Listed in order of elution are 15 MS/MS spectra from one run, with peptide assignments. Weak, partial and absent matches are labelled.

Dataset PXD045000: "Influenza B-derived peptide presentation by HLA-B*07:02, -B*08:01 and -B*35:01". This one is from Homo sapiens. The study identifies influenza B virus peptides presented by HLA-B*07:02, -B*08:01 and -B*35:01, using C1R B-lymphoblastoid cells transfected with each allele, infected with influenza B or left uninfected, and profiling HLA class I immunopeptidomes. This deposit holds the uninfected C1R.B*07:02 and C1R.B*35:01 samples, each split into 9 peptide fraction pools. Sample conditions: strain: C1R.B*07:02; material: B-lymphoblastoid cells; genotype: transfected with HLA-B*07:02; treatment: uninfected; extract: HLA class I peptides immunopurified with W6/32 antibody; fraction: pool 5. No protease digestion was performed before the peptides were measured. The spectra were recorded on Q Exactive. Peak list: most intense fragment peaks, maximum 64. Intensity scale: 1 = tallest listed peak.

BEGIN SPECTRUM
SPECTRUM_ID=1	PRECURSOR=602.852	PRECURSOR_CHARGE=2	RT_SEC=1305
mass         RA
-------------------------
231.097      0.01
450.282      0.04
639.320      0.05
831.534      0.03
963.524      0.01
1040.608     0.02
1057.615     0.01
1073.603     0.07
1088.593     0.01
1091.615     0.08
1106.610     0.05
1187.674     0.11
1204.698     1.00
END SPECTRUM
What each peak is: y_6 = 831.534 | y_8 +PE = 1057.615 | b_8 = 1073.603 | y_8-NH3 = 1040.608 | p = 1204.698
Hits:
- FPEKRRMKL - 90%
PTMs: none

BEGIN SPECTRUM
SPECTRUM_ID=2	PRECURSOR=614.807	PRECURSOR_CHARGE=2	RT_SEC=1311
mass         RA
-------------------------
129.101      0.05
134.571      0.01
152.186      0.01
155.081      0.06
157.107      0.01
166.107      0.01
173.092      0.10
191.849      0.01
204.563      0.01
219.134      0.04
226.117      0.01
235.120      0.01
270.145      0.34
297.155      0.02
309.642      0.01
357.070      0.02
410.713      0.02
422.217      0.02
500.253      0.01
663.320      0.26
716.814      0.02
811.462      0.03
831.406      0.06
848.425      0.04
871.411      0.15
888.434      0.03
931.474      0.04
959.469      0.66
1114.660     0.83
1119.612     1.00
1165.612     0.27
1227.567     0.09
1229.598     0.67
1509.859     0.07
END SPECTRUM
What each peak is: -
Hits: none found

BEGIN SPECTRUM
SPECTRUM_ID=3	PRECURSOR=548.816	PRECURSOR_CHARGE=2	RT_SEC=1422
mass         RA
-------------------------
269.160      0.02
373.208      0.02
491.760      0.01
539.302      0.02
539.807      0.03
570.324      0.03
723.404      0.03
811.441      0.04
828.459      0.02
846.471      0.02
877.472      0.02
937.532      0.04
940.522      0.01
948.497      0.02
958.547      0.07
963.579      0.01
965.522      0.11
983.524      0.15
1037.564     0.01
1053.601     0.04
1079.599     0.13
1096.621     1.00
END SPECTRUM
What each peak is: y_2 +HL = 269.160 | y_5 +STL = 570.324 | y_8 +VRD = 940.522 | b_7 = 828.459 | b_8 +H = 965.522 | b_7-NH3 = 811.441 | b_8-NH3 = 948.497 | a_8 = 937.532 | p-H2O(2+) = 539.807 | p = 1096.621
Hits:
- RVRDSTLHL - 90%
PTMs: none

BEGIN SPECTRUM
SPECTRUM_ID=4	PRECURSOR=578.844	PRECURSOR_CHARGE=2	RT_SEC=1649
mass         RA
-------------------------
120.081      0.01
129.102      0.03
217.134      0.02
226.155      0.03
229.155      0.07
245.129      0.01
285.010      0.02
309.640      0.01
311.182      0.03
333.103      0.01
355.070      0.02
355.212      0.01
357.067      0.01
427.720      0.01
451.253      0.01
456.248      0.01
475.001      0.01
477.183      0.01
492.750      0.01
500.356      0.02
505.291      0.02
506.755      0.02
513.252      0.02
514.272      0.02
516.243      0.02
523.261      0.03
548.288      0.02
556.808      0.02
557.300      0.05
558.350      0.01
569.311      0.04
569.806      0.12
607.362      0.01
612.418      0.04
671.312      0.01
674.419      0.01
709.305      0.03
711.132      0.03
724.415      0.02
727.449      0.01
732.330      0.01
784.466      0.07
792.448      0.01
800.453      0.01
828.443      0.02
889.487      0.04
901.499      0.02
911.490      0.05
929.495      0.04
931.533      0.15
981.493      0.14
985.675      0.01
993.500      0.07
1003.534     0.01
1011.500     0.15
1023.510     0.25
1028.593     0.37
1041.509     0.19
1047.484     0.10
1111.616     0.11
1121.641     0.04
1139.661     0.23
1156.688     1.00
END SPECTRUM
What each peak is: y_5 = 612.418 | y_6 +D = 727.449 | y_7 +G = 784.466 | y_8 +F = 931.533 | y_9 +P = 1028.593 | b_2 +KP = 226.155 | b_3-H2O = 355.212 | p = 1156.688 | Imm-F = 120.081
Hits:
- KPFGDVPRKL - 95%
PTMs: none

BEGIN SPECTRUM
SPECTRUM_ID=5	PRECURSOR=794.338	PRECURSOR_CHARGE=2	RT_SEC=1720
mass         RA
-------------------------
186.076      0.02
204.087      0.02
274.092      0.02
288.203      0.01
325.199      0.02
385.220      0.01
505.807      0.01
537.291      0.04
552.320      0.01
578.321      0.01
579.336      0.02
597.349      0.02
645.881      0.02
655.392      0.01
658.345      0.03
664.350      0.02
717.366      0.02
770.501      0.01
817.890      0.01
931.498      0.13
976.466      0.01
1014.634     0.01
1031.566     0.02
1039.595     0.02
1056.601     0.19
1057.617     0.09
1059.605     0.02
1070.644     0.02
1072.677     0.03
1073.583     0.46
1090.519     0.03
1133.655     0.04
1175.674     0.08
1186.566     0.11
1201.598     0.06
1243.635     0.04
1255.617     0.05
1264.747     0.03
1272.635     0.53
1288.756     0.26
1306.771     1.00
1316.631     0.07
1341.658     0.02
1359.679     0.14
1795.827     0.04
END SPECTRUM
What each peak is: -
Hits: no peptide assigned

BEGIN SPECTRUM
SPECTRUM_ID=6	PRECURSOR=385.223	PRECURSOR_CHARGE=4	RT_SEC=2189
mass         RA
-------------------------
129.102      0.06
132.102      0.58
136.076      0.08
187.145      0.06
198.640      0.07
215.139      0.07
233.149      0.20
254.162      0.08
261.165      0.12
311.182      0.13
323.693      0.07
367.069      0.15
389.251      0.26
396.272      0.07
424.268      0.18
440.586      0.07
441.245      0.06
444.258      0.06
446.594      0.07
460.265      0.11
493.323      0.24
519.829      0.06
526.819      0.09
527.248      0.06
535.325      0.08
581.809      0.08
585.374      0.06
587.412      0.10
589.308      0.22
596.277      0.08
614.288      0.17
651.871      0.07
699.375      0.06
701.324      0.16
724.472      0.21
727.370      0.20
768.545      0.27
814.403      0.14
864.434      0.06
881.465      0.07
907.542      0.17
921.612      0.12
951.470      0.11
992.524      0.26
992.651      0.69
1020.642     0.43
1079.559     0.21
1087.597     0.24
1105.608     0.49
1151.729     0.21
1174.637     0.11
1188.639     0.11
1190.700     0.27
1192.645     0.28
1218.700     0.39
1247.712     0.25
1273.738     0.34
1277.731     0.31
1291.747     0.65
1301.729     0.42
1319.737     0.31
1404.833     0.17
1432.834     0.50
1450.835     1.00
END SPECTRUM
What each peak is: y_1 +L = 132.102 | y_2 +T = 233.149 | y_5 +KLL = 587.412 | y_6 +H = 724.472 | y_13 = 1450.835 | b_6 = 614.288 | b_7 +S = 701.324 | b_8 +L = 814.403 | b_9 +H = 951.470 | b_10 +K = 1079.559 | b_11 +L = 1192.645 | y_2-H2O = 215.139 | y_13-H2O = 1432.834 | b_6-H2O = 596.277 | b_11-H2O = 1174.637
Hits:
- SPREGSSLHKLLTL - 99%
PTMs: none

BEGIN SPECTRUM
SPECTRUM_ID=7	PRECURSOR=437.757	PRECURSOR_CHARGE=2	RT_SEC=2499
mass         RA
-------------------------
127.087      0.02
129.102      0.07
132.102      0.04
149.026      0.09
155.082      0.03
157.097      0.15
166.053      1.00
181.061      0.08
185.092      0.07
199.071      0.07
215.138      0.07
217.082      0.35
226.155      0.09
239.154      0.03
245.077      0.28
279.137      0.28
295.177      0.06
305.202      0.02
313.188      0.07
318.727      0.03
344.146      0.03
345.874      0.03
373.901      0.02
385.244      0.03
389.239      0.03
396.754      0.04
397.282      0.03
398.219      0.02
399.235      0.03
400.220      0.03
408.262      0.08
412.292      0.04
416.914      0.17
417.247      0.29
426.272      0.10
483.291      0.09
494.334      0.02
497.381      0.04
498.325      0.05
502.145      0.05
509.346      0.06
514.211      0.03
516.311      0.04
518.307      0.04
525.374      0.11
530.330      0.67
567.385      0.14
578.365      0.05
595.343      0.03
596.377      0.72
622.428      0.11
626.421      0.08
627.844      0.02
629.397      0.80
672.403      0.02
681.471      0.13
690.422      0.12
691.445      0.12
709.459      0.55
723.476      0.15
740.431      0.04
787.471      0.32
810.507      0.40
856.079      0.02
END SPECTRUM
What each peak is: y_1 +M[Oxidation] = 166.053 | y_2 +L = 279.137 | y_6 = 690.422 | y_7 +P = 787.471 | b_2 +SP = 185.092 | b_3 +K = 313.188 | b_4 +L = 426.272 | b_5 +G = 483.291 | b_6 +L = 596.377 | b_7 +L = 709.459 | y_2-CH4SO = 215.138 | y_4-CH4SO = 385.244 | y_5-CH4SO = 498.325 | y_6-CH4SO = 626.421 | y_7-CH4SO = 723.476 | b_3-H2O = 295.177 | b_4-H2O = 408.262 | b_6-H2O = 578.365 | b_7-H2O = 691.445 | a_2 = 157.097 | int. PK = 226.155 | int. LGLL = 397.282 | int. KLGL = 412.292 | int. PKLGL = 509.346 | int. PKLGLL = 622.428
Hits:
- SPKLGLLM[Oxidation] - 99%
PTMs: oxidation on M8

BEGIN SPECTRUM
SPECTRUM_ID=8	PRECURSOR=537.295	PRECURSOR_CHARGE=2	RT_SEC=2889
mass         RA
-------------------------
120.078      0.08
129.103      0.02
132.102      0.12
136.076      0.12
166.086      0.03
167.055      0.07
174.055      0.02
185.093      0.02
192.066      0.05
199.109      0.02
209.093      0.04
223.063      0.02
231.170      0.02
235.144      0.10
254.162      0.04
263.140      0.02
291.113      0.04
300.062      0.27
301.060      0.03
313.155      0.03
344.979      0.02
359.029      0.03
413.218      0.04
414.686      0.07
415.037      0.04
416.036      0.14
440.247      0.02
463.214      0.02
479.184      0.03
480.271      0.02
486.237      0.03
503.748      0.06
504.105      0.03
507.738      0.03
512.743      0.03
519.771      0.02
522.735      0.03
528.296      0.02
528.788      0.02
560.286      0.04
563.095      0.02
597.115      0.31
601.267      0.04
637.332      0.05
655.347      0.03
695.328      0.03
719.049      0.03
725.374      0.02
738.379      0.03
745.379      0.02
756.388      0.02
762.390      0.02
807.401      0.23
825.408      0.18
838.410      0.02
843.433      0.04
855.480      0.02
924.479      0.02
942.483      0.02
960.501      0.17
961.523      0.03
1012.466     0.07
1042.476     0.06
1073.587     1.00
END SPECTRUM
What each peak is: y_1 +L = 132.102 | y_2 +V = 231.170 | y_8 = 762.390 | b_2 +TP = 199.109 | b_4 +IQ = 440.247 | b_7 +GSA = 655.347 | b_8 +T = 756.388 | b_9 +S = 843.433 | b_10 +V = 942.483 | y_8-NH3 = 745.379 | b_7-H2O = 637.332 | b_8-H2O = 738.379 | b_9-H2O = 825.408 | b_10-H2O = 924.479 | p-H2O(2+) = 528.296 | p-NH3(2+) = 528.788 | p = 1073.587
Hits:
- TPIQGSATSVL - 98%
PTMs: none

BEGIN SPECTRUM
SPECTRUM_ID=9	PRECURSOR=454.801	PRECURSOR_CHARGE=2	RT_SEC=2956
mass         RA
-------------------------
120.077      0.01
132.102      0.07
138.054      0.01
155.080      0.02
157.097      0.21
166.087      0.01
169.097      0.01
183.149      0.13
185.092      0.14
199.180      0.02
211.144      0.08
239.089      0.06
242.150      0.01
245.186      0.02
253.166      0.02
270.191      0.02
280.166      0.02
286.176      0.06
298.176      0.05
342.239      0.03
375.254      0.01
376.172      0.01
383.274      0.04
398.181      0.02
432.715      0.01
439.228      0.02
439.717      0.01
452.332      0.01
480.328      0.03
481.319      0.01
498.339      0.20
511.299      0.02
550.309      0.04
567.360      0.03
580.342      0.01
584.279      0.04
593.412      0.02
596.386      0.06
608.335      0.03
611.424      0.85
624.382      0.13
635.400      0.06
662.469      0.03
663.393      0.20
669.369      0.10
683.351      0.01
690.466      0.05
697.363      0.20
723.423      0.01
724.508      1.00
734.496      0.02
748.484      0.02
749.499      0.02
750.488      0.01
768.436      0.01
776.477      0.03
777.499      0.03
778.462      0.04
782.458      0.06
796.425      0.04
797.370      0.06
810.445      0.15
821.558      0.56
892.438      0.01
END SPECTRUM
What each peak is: y_1 +L = 132.102 | y_2 +L = 245.186 | y_3 +P = 342.239 | y_4 +R = 498.339 | y_5 +I = 611.424 | y_6 +I = 724.508 | y_7 +P = 821.558 | b_2 +SP = 185.092 | b_3 +I = 298.176 | b_5 +IR = 567.360 | b_7 +PL = 777.499 | y_4-H2O = 480.328 | b_3-H2O = 280.166 | a_2 = 157.097 | a_7 = 749.499 | int. PI-CO = 183.149 | int. PI = 211.144 | int. IR = 270.191 | int. IIR = 383.274 | int. PIIRPL = 690.466
Hits:
- SPIIRPLL - 95%
PTMs: none

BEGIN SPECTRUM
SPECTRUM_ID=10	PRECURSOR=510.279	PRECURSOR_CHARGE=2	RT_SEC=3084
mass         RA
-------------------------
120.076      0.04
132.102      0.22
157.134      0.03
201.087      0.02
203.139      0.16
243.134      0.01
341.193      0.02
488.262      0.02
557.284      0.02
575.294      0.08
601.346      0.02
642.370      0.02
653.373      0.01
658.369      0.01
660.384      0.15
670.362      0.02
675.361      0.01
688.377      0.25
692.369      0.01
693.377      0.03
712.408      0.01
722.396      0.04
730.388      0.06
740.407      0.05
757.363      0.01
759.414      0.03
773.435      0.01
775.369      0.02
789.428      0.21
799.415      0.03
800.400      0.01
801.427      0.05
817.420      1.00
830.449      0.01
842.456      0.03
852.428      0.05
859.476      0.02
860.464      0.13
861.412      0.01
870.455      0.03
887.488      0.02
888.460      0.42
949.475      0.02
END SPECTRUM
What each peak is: y_1 +L = 132.102 | y_2 +A = 203.139 | b_3 +SPR = 341.193 | b_4 +F = 488.262 | b_5 +S = 575.294 | b_6 +L = 688.377 | b_7 +E = 817.420 | b_8 +A = 888.460 | b_5-H2O = 557.284 | b_6-H2O = 670.362 | b_7-H2O = 799.415 | b_7-NH3 = 800.400 | b_8-H2O = 870.455 | a_6 = 660.384 | a_7 = 789.428 | a_8 = 860.464 | int. EA = 201.087 | int. LE = 243.134 | int. PRFSL = 601.346 | int. PRFSLE = 730.388
Hits:
- SPRFSLEAL - 98%
PTMs: none

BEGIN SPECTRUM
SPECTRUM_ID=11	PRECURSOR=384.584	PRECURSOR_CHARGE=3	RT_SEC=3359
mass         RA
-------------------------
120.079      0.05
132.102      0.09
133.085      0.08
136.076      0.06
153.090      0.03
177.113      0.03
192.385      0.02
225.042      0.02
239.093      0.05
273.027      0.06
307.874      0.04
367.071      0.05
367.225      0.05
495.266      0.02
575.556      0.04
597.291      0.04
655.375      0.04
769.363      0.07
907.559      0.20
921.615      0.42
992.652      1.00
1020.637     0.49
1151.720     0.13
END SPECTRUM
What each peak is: -
Hits: no reliable match

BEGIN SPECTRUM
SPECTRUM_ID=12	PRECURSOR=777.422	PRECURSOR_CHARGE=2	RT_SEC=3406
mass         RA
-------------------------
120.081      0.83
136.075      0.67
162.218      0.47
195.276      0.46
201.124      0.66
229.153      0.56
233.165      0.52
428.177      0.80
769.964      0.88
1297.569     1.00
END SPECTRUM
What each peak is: -
Hits: none found

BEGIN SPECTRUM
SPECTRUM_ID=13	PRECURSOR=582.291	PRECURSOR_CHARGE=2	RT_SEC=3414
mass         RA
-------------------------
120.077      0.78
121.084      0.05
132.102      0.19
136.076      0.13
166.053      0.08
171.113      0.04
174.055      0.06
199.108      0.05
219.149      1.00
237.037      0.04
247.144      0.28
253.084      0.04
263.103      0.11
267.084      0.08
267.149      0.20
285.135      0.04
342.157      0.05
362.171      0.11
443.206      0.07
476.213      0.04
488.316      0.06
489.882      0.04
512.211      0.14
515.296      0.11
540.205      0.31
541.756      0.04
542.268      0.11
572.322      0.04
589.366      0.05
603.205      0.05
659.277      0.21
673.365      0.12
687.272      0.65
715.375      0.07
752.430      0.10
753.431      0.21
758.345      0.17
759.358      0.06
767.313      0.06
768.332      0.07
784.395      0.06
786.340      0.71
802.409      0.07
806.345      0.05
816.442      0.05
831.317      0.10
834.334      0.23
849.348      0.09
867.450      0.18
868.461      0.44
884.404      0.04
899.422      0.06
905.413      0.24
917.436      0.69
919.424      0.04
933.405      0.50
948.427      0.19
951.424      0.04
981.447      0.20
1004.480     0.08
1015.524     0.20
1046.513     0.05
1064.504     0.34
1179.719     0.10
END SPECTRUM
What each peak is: y_1 +L = 132.102 | y_4 +HFV = 515.296 | y_5 +G = 572.322 | y_6 +T = 673.365 | y_7 +E = 802.409 | y_8 +D = 917.436 | y_9 +F = 1064.504 | b_2 +VF = 247.144 | b_3 +D = 362.171 | b_7 = 786.340 | b_8 +F = 933.405 | y_7-H2O = 784.395 | y_8-H2O = 899.422 | b_7-H2O = 768.332 | a_2 = 219.149 | a_7 = 758.345 | a_8 = 905.413 | int. FD = 263.103 | int. HF = 285.135 | int. GHF = 342.157 | int. TGHF = 443.206
Hits:
- VFDETGHFVL - 99%
PTMs: none

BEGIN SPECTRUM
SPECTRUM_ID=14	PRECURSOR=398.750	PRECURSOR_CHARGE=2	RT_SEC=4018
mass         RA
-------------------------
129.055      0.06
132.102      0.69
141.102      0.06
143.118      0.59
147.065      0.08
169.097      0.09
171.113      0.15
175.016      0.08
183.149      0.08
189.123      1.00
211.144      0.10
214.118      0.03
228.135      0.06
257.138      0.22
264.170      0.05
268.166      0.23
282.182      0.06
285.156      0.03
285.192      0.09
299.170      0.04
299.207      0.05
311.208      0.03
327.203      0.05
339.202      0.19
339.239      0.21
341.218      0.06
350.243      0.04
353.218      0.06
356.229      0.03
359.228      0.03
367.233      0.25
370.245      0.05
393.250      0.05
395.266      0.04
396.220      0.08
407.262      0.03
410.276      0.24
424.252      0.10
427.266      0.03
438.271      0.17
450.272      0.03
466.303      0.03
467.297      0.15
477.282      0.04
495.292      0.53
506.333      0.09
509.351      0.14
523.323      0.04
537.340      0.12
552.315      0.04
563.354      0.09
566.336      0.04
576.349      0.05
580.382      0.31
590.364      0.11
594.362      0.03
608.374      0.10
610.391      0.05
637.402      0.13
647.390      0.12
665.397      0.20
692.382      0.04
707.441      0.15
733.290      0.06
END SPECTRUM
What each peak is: y_1 +L = 132.102 | y_2 +G = 189.123 | y_4 +GL = 359.228 | b_2 +AP = 169.097 | b_3 +L = 282.182 | b_4 +G = 339.202 | b_5 +V = 438.271 | b_6 +G = 495.292 | b_7 +L = 608.374 | b_8 +G = 665.397 | y_2-H2O = 171.113 | y_4-H2O = 341.218 | b_3-H2O = 264.170 | b_6-H2O = 477.282 | b_7-H2O = 590.364 | b_8-H2O = 647.390 | a_2 = 141.102 | a_4 = 311.208 | a_5 = 410.276 | a_6 = 467.297 | a_7 = 580.382 | a_8 = 637.402 | int. PL-CO = 183.149 | int. PL = 211.144 | int. GVG = 214.118 | int. GLG = 228.135 | int. PLG = 268.166 | int. LGVG = 327.203 | int. PLGV = 367.233 | int. PLGVG = 424.252 | int. PLGVGL = 537.340
Hits:
- APLGVGLGL - 95%
PTMs: none

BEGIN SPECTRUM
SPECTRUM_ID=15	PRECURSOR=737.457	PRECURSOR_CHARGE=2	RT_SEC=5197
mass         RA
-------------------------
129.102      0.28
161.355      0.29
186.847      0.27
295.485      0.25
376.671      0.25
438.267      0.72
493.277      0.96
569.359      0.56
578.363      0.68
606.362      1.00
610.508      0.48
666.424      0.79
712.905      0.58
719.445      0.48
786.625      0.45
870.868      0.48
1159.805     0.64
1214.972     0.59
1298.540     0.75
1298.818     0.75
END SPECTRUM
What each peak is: -
Hits: no reliable match